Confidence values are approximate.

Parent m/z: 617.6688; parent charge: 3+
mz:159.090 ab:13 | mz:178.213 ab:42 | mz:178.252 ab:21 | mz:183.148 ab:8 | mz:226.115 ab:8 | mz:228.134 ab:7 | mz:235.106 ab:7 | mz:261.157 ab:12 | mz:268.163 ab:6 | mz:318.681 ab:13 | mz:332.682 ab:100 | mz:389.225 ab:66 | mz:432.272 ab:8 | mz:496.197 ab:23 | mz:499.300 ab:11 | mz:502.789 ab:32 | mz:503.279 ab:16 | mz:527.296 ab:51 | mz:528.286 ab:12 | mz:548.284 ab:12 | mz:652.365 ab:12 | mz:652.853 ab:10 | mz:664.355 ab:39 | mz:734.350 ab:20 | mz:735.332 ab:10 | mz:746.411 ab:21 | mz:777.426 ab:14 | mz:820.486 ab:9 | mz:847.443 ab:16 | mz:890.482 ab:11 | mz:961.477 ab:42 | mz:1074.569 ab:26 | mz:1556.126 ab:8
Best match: RVDGVHLINLGETWNK, secure
Modified residues: none
Explained intensity: 65%
Bond coverage: 8 of 15
Labelled peaks:
ion	m/z
imm(W)	159.090
int IN	228.134
y2	261.157
b6++	332.682
b7++	389.225
a5	499.300
b9++	502.789
b5	527.296
y4	548.284
b12++	652.365
b6	664.355
y6	734.350
y7	847.443
y8	961.477
y9	1074.569

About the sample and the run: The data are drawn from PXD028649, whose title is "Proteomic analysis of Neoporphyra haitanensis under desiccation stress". In terms of species, the sample is from Pyropia haitanensis. The study asks how the intertidal red alga Neoporphyra haitanensis responds at the protein level to desiccation and rehydration cycling. Thalli were air-dried to set relative water contents and then rehydrated. These runs compare fully hydrated thalli with thalli dried to 5% relative water content, using label-free proteomics. Experimental condition: material: thalli; treatment: hydrated (control). enzyme=trypsin. Run on Orbitrap Fusion Lumos, fragmented with HCD.